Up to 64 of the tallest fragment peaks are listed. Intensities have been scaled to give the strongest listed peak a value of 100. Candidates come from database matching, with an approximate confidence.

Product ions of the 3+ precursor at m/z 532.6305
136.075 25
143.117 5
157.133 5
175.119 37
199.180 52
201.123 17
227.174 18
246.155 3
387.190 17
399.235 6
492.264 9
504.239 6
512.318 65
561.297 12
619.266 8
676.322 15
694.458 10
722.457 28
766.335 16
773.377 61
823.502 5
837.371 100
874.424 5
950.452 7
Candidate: RLELPLTPDEKER
Reliability: 0.99
Other possibilities: none
Chemical formula: C69H118N20O23
Explained intensity: 49%
Backbone bonds with an ion: 7 of 12
Annotated peaks: 175.119 y1, 387.190 y6^2+, 399.235 b3, 512.318 b4, 561.297 y4, 676.322 y5, 694.458 a6, 722.457 b6, 773.377 y6, 823.502 b7, 874.424 y7

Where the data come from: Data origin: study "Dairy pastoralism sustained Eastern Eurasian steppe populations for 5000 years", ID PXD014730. Enzymatic digestion was performed using trypsin. Measured on Q Exactive.